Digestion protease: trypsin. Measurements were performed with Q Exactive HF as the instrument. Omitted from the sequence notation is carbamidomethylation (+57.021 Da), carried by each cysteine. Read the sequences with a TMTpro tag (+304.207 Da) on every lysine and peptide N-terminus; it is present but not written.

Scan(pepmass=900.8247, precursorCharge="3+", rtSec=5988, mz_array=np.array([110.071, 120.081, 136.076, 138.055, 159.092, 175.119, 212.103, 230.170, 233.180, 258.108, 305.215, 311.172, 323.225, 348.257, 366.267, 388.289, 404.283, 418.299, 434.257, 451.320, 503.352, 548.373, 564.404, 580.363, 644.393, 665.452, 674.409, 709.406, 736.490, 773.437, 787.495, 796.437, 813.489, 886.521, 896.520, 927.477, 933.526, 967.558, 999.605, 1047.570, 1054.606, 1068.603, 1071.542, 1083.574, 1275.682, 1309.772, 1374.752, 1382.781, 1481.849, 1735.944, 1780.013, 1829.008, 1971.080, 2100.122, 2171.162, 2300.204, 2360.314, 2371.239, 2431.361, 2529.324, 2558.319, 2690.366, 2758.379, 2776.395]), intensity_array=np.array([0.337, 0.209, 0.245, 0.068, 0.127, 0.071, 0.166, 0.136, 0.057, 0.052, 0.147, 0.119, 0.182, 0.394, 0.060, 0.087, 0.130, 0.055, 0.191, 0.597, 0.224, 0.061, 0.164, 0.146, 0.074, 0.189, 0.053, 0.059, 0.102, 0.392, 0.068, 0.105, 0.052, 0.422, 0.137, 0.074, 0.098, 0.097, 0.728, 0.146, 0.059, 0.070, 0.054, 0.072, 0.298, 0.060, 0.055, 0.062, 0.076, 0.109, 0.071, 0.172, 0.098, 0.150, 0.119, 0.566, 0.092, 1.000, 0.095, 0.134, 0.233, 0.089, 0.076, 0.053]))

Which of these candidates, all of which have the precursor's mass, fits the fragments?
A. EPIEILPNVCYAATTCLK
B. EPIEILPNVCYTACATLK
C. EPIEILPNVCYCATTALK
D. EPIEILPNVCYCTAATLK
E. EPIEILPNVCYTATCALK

Answer: B (EPIEILPNVCYTACATLK). Number of matched b and y ions: 9 for A, 13 for B, 10 for C, 11 for D and 11 for E.

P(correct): 0.99
Labelled peaks:
ion	m/z
imm Y	136.076
intact tag	305.215
internal PNV	311.172
b1	434.257
y1	451.320
y2	564.404
b3	644.393
y3	665.452
y4	736.490
b4	773.437
b5	886.521
y5	896.520
y6	967.558
b6	999.605
y7	1068.603
b9	1309.772
Probable co-eluting peptide: SKDDQVTVIGAGVTLHEALAAAEM(+15.99)LK, 4+, precursor 899.76. Ions: b4 1054.606, b7 1382.781, b8 1481.849, b12 1780.013